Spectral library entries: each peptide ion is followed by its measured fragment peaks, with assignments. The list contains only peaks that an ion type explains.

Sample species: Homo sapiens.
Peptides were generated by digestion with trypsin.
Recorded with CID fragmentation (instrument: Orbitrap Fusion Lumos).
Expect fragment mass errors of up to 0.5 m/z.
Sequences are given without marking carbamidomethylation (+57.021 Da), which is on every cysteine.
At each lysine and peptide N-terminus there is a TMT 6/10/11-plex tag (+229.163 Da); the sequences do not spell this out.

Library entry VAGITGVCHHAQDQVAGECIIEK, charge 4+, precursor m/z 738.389
376.27: I = 37 (y1)
377.32: I = 9 (y1 isotope)
446.32: I = 6 (y5^2)
487.36: I = 9 (y2-18)
488.31: I = 4 (y2-18 isotope)
505.41: I = 96 (y2)
506.37: I = 36 (y2 isotope)
600.45: I = 7 (y3-18)
618.45: I = 100 (y3)
619.45: I = 44 (y3 isotope)
644.68: I = 19 (b17^3)
731.54: I = 22 (y4)
732.59: I = 6 (y4 isotope)
891.55: I = 11 (y5)
902.32: I = 29 (b15^2)
937.82: I = 32 (b16^2)
1030.88: I = 22 (b18^2)
1077.61: I = 4 (y7)
Confidence: very high

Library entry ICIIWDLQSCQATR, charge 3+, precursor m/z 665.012
276.17: I = 18 (y2)
347.20: I = 14 (y3)
425.73: I = 8 (y7^2)
458.32: I = 20 (y4-17 or b5^2)
475.25: I = 18 (y4)
482.42: I = 12 (y8^2)
539.77: I = 9 (y9^2)
572.37: I = 68 (b7^2)
616.38: I = 30 (b3)
623.98: I = 22 (y10-18^2)
632.82: I = 23 (y10^2)
635.33: I = 50 (y5)
636.27: I = 14 (y5 isotope)
679.92: I = 40 (b9^2)
704.34: I = 9 (y6-18)
722.37: I = 80 (y6)
723.41: I = 11 (y6 isotope)
729.51: I = 100 (b4)
730.46: I = 17 (b4 isotope)
832.38: I = 13 (y7-18)
850.41: I = 49 (y7)
851.34: I = 12 (y7 isotope)
859.61: I = 74 (b12^2)
901.18: I = 9 (b13-18^2)
910.03: I = 36 (b13^2)
915.49: I = 28 (b5)
963.47: I = 12 (y8)
1030.58: I = 77 (b6)
1031.61: I = 12 (b6 isotope)
1078.47: I = 10 (y9)
1143.66: I = 17 (b7)
1271.71: I = 8 (b8)
Confidence: very high